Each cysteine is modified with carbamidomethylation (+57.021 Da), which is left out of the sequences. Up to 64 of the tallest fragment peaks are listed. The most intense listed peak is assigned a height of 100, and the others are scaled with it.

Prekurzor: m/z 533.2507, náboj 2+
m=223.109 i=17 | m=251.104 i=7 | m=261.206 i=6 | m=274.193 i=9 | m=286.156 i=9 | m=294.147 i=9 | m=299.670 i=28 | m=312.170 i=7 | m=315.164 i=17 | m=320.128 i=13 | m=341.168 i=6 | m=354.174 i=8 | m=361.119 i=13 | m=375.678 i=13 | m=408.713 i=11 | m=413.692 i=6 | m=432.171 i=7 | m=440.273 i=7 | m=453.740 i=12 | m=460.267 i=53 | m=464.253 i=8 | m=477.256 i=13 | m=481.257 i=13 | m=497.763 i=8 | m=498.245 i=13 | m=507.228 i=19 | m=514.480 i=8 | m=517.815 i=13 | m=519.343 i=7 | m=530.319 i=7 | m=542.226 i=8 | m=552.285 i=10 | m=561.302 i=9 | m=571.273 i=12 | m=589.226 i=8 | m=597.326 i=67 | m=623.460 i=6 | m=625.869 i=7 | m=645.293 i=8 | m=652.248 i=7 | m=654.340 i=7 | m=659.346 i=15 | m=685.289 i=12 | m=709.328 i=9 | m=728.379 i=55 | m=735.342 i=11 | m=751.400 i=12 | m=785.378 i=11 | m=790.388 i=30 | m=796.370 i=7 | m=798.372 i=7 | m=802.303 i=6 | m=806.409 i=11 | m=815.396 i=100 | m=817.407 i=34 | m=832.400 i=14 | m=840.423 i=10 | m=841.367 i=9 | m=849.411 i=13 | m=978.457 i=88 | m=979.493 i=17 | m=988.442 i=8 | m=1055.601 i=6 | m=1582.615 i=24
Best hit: SYAM[+15.9949]HWVR
Estimated confidence: 0.95
Molecular formula: C48H68N14O12S | Monoisotopic mass: 1064.4862 Da | Mass error: +0.6 ppm | Intensity explained: 35% | Bonds covered: 4 of 7 | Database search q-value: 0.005 | Termini: one end was not made by the enzyme | Stretches of unproven order: A3-M4, W6-R8
Explained peaks: 223.109 (a2); 251.104 (b2); 294.147 (a3); 460.267 (y3); 597.326 (y4); 751.400 (y6-CH4SO); 798.372 (y6-NH3); 815.396 (y6); 978.457 (y7)

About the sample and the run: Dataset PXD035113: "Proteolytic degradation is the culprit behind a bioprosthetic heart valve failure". organism=Homo sapiens. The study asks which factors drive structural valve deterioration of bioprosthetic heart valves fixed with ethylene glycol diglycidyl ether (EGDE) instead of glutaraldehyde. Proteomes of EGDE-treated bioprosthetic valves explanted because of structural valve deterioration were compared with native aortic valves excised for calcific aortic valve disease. Proteolysis was carried out with trypsin. Tandem mass spectra were obtained on maXis.